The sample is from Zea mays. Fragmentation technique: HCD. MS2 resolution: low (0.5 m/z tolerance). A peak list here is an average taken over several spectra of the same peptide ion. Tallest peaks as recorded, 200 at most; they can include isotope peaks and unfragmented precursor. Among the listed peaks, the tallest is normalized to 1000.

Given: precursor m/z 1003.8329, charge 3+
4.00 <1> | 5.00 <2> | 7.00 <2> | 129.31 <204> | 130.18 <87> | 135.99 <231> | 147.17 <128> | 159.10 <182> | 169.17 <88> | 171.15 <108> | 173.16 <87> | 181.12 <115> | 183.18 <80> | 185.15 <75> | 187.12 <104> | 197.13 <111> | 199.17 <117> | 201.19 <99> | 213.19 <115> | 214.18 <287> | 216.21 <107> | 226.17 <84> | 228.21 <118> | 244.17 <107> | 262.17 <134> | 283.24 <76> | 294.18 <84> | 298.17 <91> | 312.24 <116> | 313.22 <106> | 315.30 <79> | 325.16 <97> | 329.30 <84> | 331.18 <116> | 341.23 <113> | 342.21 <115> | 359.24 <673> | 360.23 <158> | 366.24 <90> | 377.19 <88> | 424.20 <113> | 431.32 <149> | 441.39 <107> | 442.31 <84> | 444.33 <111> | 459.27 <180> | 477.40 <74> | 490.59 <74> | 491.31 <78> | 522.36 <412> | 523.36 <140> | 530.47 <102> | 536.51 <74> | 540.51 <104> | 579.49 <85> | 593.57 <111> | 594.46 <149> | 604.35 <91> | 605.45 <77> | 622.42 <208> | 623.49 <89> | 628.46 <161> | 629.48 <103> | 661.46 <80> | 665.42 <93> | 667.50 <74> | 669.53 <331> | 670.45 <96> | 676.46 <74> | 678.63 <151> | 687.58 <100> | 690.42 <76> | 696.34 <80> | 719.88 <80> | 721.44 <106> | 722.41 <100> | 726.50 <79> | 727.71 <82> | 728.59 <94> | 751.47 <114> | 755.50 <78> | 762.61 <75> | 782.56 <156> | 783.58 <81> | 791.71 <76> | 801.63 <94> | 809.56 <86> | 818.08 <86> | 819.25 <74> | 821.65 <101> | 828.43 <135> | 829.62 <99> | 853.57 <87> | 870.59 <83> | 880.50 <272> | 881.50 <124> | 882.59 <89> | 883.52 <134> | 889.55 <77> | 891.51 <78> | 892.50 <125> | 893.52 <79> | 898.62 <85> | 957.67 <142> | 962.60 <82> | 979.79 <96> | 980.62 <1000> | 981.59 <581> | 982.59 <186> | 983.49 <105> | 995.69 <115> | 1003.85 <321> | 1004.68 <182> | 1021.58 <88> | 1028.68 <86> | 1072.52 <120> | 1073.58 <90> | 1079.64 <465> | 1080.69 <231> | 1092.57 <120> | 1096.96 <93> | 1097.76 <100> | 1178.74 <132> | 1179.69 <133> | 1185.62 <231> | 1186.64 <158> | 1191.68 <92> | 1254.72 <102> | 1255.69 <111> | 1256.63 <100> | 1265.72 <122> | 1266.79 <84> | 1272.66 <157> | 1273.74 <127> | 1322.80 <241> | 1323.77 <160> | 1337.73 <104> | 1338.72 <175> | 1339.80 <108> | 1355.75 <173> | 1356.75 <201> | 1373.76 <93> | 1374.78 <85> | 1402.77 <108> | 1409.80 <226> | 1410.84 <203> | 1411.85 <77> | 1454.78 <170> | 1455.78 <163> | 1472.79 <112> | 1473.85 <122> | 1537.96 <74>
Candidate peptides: {"VNYSNEIHDLSTVQSGSVVPTLFYPDK": 0.99}
Modifications: none | Molecular formula: C135H205N33O45 | Calculated monoisotopic mass: 3008.4767 Da | Bond coverage: 20 of 26 | Order not shown by the fragments: V1-N2, S4-D9
What each peak is: 147.17 (y1); 262.17 (y2); 359.24 (y3); 522.36 (y4); 669.53 (y5); 782.56 (y6); 883.52 (y7); 980.62 (y8); 1079.64 (y9); 540.51 (y9^2+); 1178.74 (y10); 1265.72 (y11); 1322.80 (y12); 1409.80 (y13); 1537.96 (y14); 214.18 (b2); 377.19 (b3); 1072.52 (b9); 1185.62 (b10); 593.57 (b10^2+); 1272.66 (b11); 1373.76 (b12); 687.58 (b12^2+); 1472.79 (b13); 244.17 (y2-H2O); 341.23 (y3-H2O); 342.21 (y3-NH3); 962.60 (y8-H2O); 197.13 (b2-NH3); 690.42 (b6-NH3); 1454.78 (b13-H2O); 523.36 (y4 isotope); 670.45 (y5 isotope); 783.58 (y6 isotope); 981.59 (y8 isotope); 1073.58 (b9 isotope); 1080.69 (y9 isotope); 1186.64 (b10 isotope); 1266.79 (y11 isotope); 1323.77 (y12 isotope); 1410.84 (y13 isotope); 1473.85 (b13 isotope)